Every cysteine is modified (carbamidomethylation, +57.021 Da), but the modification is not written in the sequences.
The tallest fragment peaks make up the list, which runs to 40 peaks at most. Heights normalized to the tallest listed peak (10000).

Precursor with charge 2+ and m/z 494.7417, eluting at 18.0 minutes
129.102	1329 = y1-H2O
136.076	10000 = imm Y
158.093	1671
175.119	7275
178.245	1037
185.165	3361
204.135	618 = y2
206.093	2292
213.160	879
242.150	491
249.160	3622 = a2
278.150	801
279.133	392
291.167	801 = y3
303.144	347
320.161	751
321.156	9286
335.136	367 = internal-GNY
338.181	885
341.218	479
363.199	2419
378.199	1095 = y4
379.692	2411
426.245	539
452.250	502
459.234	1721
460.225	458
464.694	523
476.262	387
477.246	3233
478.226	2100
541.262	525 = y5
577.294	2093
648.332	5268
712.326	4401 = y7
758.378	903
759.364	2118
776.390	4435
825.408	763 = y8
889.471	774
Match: YIGNYSSGK
Est. probability: 99%
Molecular formula: C44H65N11O15
Monoisotopic mass: 987.4662 Da
Intensity explained: 28%
Bond coverage: 6 of 8
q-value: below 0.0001
Species: Moorella thermoacetica
Precursor neutral mass: 987.469 Da
Probable second peptide in the scan: VLQAVDSTR (2+, m/z 494.77): 175.12 y1, 213.16 b2, 341.22 b3, 363.20 y3, 478.23 y4, 577.29 y5, 648.33 y6, 776.39 y7, 889.47 y8

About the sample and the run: organism=Moorella thermoacetica ATCC 39073. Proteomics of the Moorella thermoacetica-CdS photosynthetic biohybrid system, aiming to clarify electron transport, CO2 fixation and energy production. Recorded for this sample: strain: ATCC 39073. The protein sample was treated with trypsin for digestion. Tandem mass spectra were obtained on Orbitrap Fusion Lumos by means of HCD fragmentation.